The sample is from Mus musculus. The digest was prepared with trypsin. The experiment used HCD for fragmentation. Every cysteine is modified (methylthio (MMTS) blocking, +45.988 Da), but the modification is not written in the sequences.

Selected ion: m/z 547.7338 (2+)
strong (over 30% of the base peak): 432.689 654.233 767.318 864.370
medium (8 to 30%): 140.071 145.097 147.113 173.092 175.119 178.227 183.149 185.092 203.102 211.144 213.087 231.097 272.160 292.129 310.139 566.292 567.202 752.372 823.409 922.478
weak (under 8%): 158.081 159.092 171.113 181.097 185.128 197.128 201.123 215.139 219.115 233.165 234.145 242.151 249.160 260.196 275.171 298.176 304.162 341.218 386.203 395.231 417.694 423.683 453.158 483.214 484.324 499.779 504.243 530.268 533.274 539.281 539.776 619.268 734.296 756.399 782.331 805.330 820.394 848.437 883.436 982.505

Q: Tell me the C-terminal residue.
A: R (arginine).

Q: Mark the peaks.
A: 175.119 = y1 +R, 304.162 = y2 +E, 453.158 = y3 +C, 567.202 = y4 +N, 654.233 = y5 +S, 767.318 = y6 +L, 864.370 = y7 +P, 432.689 = y7 2+, 483.214 = y8 2+ +T, 231.097 = b2 +ET, 423.683 = y7-H2O 2+, 213.087 = b2-H2O, 310.139 = b3-H2O, 203.102 = a2, 183.149 = int. PL-CO, 201.123 = int. LS, 211.144 = int. PL, 298.176 = int. PLS

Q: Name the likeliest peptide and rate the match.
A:
1) ETPLSNCER (99%)